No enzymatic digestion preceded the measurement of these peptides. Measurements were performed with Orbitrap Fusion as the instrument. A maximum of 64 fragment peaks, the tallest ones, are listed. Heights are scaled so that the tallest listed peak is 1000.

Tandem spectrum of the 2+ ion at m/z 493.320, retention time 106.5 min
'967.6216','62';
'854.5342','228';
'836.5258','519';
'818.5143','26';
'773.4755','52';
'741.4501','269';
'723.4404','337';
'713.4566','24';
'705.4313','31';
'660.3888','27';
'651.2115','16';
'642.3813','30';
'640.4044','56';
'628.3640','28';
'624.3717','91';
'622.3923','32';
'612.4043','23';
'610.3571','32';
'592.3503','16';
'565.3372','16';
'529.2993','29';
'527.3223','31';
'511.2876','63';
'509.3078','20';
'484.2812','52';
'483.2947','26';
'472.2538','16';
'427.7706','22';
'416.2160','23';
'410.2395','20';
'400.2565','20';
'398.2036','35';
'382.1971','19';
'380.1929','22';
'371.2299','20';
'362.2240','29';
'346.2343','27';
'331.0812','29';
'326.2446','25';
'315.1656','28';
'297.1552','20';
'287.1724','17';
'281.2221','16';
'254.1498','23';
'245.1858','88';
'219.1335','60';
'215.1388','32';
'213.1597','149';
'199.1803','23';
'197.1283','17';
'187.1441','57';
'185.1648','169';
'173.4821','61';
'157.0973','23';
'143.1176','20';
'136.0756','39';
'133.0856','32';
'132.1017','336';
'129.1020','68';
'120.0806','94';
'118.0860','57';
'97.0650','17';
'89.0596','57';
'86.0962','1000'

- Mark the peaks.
  y(1) +L 132.10 | y(2) +I 245.19 | y(3) +T 346.23 | y(7) 660.39 | y(8) +L 773.48 | b(2) +VL 213.16 | b(3) +L 326.24 | b(6) +GSG 527.32 | b(7) +L 640.40 | b(8) +T 741.45 | b(9) +I 854.53 | y(7)-H2O 642.38 | b(6)-H2O 509.31 | b(7)-H2O 622.39 | b(8)-H2O 723.44 | b(9)-H2O 836.53 | a(2) 185.16 | a(7) 612.40 | a(8) 713.46 | int LT-CO 187.14 | int LT-H2O 197.13 | int LT 215.14 | int LGSG 315.17 | int LLGS 371.23 | imm L/I 86.10

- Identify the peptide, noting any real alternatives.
  VLLGSGLTIL (confidence 99%)